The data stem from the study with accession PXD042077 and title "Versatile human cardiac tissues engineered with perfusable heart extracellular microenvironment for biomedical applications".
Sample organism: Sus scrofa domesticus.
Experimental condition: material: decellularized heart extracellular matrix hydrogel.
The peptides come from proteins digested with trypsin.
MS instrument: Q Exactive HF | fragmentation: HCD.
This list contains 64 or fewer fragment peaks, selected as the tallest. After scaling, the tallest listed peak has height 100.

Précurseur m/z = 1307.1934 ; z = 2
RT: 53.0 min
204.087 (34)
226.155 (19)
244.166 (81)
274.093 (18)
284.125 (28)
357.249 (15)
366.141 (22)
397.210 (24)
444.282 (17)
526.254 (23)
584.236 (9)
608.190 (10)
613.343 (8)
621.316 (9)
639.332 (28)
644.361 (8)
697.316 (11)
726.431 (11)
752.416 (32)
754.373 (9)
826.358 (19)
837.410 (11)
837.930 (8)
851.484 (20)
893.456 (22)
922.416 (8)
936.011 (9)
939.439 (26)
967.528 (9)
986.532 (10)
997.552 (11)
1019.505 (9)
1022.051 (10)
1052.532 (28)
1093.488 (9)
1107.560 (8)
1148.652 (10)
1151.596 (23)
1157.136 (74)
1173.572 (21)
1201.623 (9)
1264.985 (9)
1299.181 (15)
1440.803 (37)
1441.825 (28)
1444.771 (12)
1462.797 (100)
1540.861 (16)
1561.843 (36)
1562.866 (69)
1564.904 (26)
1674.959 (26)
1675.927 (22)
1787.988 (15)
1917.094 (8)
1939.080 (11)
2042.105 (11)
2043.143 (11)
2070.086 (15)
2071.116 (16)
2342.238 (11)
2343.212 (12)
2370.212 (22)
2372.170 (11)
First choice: NADPGELELIVPSPAFILAAESLPK, carrying a sodium ion in place of a proton (+21.982 Da) at an undetermined site
Confidence in the match: low, 40%
Precursor neutral mass: 2612.372 Da
Assigned peaks: 226.155 = y2-H2O+, 244.166 = y2+, 284.125 = int(ADP), 357.249 = y3+, 397.210 = int(PGEL), 444.282 = y4+, 526.254 = int(PGELE), 584.236 = b6+, 639.332 = int(PGELEL), 697.316 = b7+, 826.358 = b8+, 922.416 = b9-NH3+, 939.439 = b9+, 1052.532 = b10+, 1151.596 = b11+, 1157.136 = y22++, 1444.771 = y14-H2O+, 1462.797 = y14+, 1561.843 = y15+, 1674.959 = y16+, 1917.094 = y18+, 2342.238 = a23+, 2370.212 = b23+